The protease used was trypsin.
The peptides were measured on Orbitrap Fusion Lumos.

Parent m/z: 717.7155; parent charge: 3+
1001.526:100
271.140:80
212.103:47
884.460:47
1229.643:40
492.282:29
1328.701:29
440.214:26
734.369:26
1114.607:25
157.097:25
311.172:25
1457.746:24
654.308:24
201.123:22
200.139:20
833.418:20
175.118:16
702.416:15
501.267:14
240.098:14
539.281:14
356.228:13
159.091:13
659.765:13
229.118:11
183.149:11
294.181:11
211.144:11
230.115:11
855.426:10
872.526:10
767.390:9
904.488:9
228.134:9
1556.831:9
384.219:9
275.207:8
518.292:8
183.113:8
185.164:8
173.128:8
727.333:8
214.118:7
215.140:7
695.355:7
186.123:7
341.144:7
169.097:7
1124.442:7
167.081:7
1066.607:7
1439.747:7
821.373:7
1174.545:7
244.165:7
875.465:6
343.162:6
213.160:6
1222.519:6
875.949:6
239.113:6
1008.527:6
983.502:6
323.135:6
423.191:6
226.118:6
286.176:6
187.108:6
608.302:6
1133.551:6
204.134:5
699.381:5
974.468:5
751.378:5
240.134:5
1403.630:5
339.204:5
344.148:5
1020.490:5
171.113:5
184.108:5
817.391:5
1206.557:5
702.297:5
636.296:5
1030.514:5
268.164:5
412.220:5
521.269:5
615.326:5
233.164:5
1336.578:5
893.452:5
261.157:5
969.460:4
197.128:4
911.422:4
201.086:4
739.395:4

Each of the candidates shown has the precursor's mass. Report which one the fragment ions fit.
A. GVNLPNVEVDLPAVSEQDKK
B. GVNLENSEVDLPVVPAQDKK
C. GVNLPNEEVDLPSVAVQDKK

Candidate A.

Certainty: 99%
Peak labels: 157.097 b(2), 169.097 int PA, 171.113 int AV, 183.149 int LP-CO, 184.108 int PN-CO, 186.123 int VN-CO, 187.108 y(3)-NH3²⁺, 200.139 int NL-CO, 201.123 int VE-CO, 211.144 int LP, 212.103 int PN, 214.118 int VN, 228.134 int NL, 229.118 int VE, 268.164 int PAV, 271.140 b(3), 275.207 y(2), 311.172 int PNV, 343.162 int NVE, 356.228 a(4), 384.219 b(4), 440.214 int PNVE, 501.267 y(9)²⁺, 518.292 y(4), 539.281 int PNVEV, 615.326 y(11)²⁺, 654.308 int PNVEVD, 734.369 y(6), 875.465 y(16)-H2O²⁺, 875.949 y(16)-NH3²⁺, 884.460 y(16)²⁺, 904.488 y(8), 983.502 y(9)-H2O, 1001.526 y(9), 1020.490 b(10)-NH3, 1114.607 y(10), 1229.643 y(11), 1328.701 y(12), 1439.747 y(13)-H2O, 1457.746 y(13), 1556.831 y(14)